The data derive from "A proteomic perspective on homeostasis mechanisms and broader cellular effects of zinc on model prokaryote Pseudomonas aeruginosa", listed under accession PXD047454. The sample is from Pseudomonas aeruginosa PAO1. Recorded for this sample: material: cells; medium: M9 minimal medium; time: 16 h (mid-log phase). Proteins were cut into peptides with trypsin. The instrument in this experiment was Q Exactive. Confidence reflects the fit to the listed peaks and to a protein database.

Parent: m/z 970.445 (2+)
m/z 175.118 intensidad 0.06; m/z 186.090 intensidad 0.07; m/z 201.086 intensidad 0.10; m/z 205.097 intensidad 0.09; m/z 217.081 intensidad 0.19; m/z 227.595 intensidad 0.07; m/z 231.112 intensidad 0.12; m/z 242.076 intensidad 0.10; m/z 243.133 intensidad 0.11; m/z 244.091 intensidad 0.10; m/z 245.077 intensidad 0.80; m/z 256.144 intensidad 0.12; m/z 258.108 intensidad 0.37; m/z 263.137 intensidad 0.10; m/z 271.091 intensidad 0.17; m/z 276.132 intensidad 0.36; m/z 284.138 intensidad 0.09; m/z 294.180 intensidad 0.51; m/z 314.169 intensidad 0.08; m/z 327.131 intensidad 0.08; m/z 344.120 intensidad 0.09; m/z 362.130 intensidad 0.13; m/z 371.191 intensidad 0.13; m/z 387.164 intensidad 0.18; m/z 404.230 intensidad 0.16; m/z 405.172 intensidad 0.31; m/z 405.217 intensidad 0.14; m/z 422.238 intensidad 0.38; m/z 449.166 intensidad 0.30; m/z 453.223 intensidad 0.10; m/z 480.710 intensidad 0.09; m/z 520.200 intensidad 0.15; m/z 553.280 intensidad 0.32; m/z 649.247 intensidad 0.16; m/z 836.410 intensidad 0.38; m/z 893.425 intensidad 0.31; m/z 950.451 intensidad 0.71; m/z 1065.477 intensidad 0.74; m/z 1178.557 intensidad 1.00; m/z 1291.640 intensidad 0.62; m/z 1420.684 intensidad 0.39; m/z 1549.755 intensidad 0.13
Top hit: DEFGAELLDGGPWMQFK - 99%
Theoretical neutral mass: 1938.8822 Da
Share of listed intensity explained: 86%
Bonds covered: 12 of 16
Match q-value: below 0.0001
Taxon: Pseudomonas aeruginosa
Residues the ladder does not order: D1-E2, F3-G4, P12-W13, F16-K17
Peak identities: int(AE) (201.086), int(FG) (205.097), a2 (217.081), int(EL) (243.133), b2 (245.077), int(PW-CO) (256.144), int(GAE) (258.108), int(QF) (276.132), int(PW) (284.138), y2 (294.180), int(AEL) (314.169), int(DGGP) (327.131), int(GAEL) (371.191), y3-H2O (404.230), int(EFGA) (405.172), y3-NH3 (405.217), y3 (422.238), b4 (449.166), b5 (520.200), y4 (553.280), b6 (649.247), y6 (836.410), y7 (893.425), y8 (950.451), y9 (1065.477), y10 (1178.557), y11 (1291.640), y12 (1420.684)